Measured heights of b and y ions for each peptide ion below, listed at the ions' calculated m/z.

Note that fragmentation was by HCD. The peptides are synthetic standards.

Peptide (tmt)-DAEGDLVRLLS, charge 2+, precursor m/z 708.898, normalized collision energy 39
717.325 (10000) "b5"
345.197 (5298) "b1"
543.293 (5200) "b8 2+"
830.409 (4199) "b6"
700.472 (4099) "y6"
545.277 (2200) "b3"
1072.600 (1801) "y10"
416.234 (1600) "b2"
599.835 (1300) "b9 2+"
656.377 (1200) "b10 2+"
872.520 (1200) "y8"
929.478 (1100) "b7"
602.298 (800) "b4"
219.134 (700) "y2"
488.319 (700) "y4"
587.388 (400) "y5"
1001.563 (300) "y9"
815.499 (100) "y7"
1198.663 (100) "b9"

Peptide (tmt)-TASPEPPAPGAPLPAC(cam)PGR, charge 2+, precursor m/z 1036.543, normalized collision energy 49
331.218 (10000) "b1"
402.255 (7100) "b2"
489.287 (5801) "b3"
657.314 (2900) "y6"
175.119 (2800) "y1"
329.193 (2600) "y3"
715.382 (2600) "b5"
867.451 (1700) "y8"
1092.562 (1400) "y11"
1357.704 (800) "y14"
489.224 (700) "y4"
1260.652 (600) "y13"
586.340 (500) "b4"
938.488 (500) "y9"
995.509 (500) "y10"
812.435 (400) "b6"
232.140 (300) "y2"
980.525 (300) "b8"
1163.599 (300) "y12"

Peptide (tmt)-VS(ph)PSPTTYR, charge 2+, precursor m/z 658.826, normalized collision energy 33
821.415 (10000) "y7"
637.330 (3301) "y5"
496.237 (3101) "b2"
175.119 (3000) "y1"
329.239 (3000) "b1"
338.182 (700) "y2"
439.230 (400) "y3"
680.322 (300) "b4"
878.422 (200) "b6"
540.278 (100) "y4"
724.362 (100) "y6"
988.414 (100) "y8"

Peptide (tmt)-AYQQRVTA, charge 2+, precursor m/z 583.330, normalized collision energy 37
438.748 (10000) "b5 2+"
592.329 (8301) "b3"
464.271 (5801) "b2"
865.453 (4399) "y7"
301.207 (4199) "b1"
191.103 (3401) "y2"
720.388 (3000) "b4"
538.806 (2600) "b7 2+"
488.282 (1801) "b6 2+"
702.389 (1801) "y6"
446.272 (800) "y4"

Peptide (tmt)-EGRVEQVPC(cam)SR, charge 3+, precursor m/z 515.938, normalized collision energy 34
519.234 (10000) "y4"
514.290 (8999) "b7 2+"
400.727 (5601) "b5 2+"
464.756 (4500) "b6 2+"
286.671 (3201) "b3 2+"
594.301 (3201) "y10 2+"
175.119 (2900) "y1"
260.121 (2900) "y4 2+"
642.832 (2900) "b9 2+"
746.361 (2100) "y6"
618.303 (1801) "y5"
686.348 (1500) "b10 2+"
359.213 (1200) "b1"
262.151 (900) "y2"
336.206 (500) "b4 2+"
562.817 (500) "b8 2+"
422.182 (400) "y3"
875.404 (400) "y7"
974.472 (400) "y8"
309.655 (200) "y5 2+"
416.234 (200) "b2"
1027.573 (200) "b7"
565.790 (100) "y9 2+"

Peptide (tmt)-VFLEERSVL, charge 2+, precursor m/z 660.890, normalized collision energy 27
603.346 (10000) "y5"
718.434 (8398) "b4"
595.343 (7202) "b8 2+"
329.239 (6201) "b1"
502.292 (4299) "b6 2+"
992.541 (3999) "y8"
474.303 (2600) "y4"
545.808 (2400) "b7 2+"
589.391 (1400) "b3"
847.476 (1400) "b5"
476.307 (1300) "b2"
732.389 (900) "y6"
845.473 (800) "y7"
231.170 (600) "y2"
132.102 (200) "y1"

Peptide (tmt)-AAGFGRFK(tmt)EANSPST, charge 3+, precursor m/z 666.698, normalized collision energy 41
633.356 (10000) "b5"
304.150 (9600) "y3"
301.207 (8999) "b1"
429.266 (7002) "b3"
804.457 (5601) "b11 2+"
576.334 (4900) "b4"
372.244 (4500) "b2"
207.098 (3899) "y2"
747.435 (3501) "b10 2+"
711.917 (2700) "b9 2+"
395.232 (2600) "b6 2+"
120.066 (2100) "y1"
847.973 (1899) "b12 2+"
391.182 (1500) "y4"
936.525 (1500) "b7"
849.444 (1200) "y14 2+"
647.395 (700) "b8 2+"
789.457 (700) "b6"

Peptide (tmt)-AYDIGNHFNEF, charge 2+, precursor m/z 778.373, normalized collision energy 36
863.446 (10000) "b6"
579.298 (5298) "b3"
749.403 (2900) "b5"
500.756 (2100) "b7 2+"
692.382 (1500) "b4"
301.207 (700) "b1"
631.312 (600) "b9 2+"
1000.505 (500) "b7"
464.271 (400) "b2"
574.290 (400) "b8 2+"
166.086 (300) "y1"
695.833 (200) "b10 2+"

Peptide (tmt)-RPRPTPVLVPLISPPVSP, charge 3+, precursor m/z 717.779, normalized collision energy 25
828.530 (10000) "b13 2+"
975.117 (4299) "b16 2+"
785.014 (3601) "b12 2+"
496.277 (3501) "y5"
203.103 (2900) "y2"
1018.633 (2300) "b17 2+"
116.071 (1500) "y1"
623.403 (900) "b9 2+"
728.472 (700) "b11 2+"
583.309 (500) "y6"
399.224 (400) "y4"
877.056 (100) "b14 2+"
906.529 (100) "y9"

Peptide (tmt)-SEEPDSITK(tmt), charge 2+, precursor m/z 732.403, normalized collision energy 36
889.519 (10000) "y6"
677.440 (9502) "y4"
575.287 (8501) "b3"
787.367 (7202) "b5"
376.276 (5498) "y1"
477.323 (4299) "y2"
446.245 (4099) "b2"
317.202 (2600) "b1"
874.399 (2200) "b6"
987.483 (2000) "b7"
1088.531 (1899) "b8"
1018.562 (1100) "y7"
1147.604 (900) "y8"

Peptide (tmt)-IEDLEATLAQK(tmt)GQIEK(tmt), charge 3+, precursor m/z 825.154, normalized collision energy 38
587.324 (10000) "b3"
376.276 (7271) "y1"
343.254 (5454) "b1"
803.482 (4849) "y5"
505.318 (3940) "y2"
472.297 (3635) "b2"
829.450 (3635) "b5"
618.402 (2424) "y3"
700.408 (2424) "b4"
580.874 (2122) "y6 2+"
680.422 (2122) "y8 2+"
823.006 (2122) "y11 2+"
944.069 (2122) "y13 2+"
1001.535 (2122) "b7"
644.903 (1818) "y7 2+"
900.488 (1818) "b6"
835.990 (1515) "b11 2+"
928.530 (1515) "b13 2+"
787.488 (1212) "y10 2+"
1066.104 (1212) "y15 2+"
1185.656 (1212) "b9"
736.964 (909) "y9 2+"
746.461 (909) "y4"
887.527 (909) "y12 2+"
1049.593 (909) "b15 2+"
1114.619 (909) "b8"
864.501 (606) "b12 2+"
985.072 (606) "b14 2+"
1288.799 (303) "y7"
1313.715 (303) "b10"
1359.836 (303) "y8"

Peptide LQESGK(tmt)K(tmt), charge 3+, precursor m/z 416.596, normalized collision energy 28
503.818 (10000) "y5 2+"
439.297 (3601) "y4 2+"
567.848 (1400) "y6 2+"
395.781 (1100) "y3 2+"
242.150 (1000) "b2"
376.276 (800) "y1"
367.270 (200) "y2 2+"

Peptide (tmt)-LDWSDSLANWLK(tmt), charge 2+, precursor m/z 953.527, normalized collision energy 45
458.281 (10000) "b2"
376.276 (4199) "y1"
846.419 (3601) "b5"
343.254 (2700) "b1"
489.360 (1600) "y2"
933.452 (1400) "b6"
644.361 (1000) "b3"
731.393 (800) "b4"
1046.536 (600) "b7"
675.439 (500) "y3"
789.482 (400) "y4"
860.519 (200) "y5"
1231.616 (200) "b9"

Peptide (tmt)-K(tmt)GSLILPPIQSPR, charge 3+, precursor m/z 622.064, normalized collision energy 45
366.244 (10000) "b3 2+"
422.786 (8799) "b4 2+"
794.452 (7998) "y7"
479.328 (6001) "b5 2+"
697.399 (5200) "y6"
535.871 (3999) "b6 2+"
844.566 (3201) "b4"
731.482 (2400) "b3"
272.172 (2000) "y2"
487.262 (1801) "y4"
907.536 (1600) "y8"
957.650 (1600) "b5"
600.346 (1300) "y5"
175.119 (1200) "y1"
587.428 (1000) "b1"
359.204 (900) "y3"
322.728 (800) "b2 2+"
397.730 (800) "y7 2+"
349.203 (700) "y6 2+"
1020.620 (700) "y9"
644.450 (600) "b2"
1070.734 (600) "b6"
1277.758 (500) "y12"
689.465 (400) "b9 2+"
294.218 (300) "b1 2+"
584.397 (200) "b7 2+"
1133.704 (200) "y10"
1220.736 (200) "y11"